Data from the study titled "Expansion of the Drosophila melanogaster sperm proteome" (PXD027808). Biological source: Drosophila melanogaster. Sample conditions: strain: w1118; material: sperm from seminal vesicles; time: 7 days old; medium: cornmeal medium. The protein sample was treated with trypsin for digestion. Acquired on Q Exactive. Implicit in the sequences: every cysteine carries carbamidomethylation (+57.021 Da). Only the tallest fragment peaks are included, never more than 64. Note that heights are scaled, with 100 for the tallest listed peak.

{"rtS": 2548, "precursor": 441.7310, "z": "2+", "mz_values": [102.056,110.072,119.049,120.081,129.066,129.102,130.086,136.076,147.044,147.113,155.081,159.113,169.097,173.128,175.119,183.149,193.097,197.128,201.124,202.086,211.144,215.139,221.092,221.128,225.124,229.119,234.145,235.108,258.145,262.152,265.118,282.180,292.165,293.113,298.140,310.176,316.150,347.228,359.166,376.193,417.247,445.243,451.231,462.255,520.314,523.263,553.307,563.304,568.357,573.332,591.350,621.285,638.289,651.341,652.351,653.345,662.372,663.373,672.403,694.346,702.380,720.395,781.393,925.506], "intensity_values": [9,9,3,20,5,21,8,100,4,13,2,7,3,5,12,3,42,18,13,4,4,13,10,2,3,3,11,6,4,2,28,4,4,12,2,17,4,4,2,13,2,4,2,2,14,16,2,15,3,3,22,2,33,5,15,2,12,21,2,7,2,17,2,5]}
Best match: GYVTDLSK
Estimated confidence: high, 99%
PTMs: none
Formula: C39H63N9O14
Mass error: -2.3 ppm
Share of listed intensity explained: 38%
Backbone bonds with an ion: 6 of 7
Protein's organism: Drosophila melanogaster
Neutral mass: 881.447 Da
Order taken from the database: G1-Y2
Annotation: 129.102 = y1-H2O | 130.086 = y1-NH3 | 136.076 = Imm-Y | 147.113 = y1 | 193.097 = a2 | 221.092 = b2 | 234.145 = y2 | 292.165 = a3 | 298.140 = int VTD-H2O | 316.150 = int VTD | 347.228 = y3 | 462.255 = y4 | 563.304 = y5 | 662.372 = y6